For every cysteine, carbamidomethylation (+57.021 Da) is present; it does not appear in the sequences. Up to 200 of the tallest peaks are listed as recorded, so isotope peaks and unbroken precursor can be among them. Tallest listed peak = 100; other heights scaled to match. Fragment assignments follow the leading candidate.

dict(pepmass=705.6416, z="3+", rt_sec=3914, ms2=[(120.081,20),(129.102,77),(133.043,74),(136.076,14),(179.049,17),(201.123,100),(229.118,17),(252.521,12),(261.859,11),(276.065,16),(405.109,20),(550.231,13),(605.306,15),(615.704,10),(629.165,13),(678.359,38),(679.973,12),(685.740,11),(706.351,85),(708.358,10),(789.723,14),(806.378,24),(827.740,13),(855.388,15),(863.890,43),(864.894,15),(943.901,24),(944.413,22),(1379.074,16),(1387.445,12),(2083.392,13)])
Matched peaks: y1 179.05; y4 550.23; y10++ 605.31; y14++ 806.38; y15++ 863.89; y16++ 943.90; b2 229.12; y3-NH3 405.11; a2 201.12; internal CD 276.07; Imm-F 120.08; Imm-C(cam) 133.04
Putative IDs:
* DLCDESGEIRATAFKNEC - 0.90
Chemical formula: C85H135N25O34S2; Theoretical neutral mass: 2113.9045 Da; Intensity explained: 48%; Taxon: Trichoplusia ni; Neutral mass: 2113.903 Da; Order not fixed by the main ion series: D1-L2, E5-E8, I9-F14, K15-E17

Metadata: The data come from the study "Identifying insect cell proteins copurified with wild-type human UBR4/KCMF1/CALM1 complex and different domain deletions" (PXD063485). Sample species: Trichoplusia ni. Sample conditions: strain: High Five cells; material: purified recombinant human UBR4/KCMF1/CALM1 complex with copurified insect proteins; extract: HisTrap affinity and size-exclusion purification. Proteolysis was carried out with Asp-N. The spectra come from Orbitrap Exploris 480, and fragmentation was by HCD.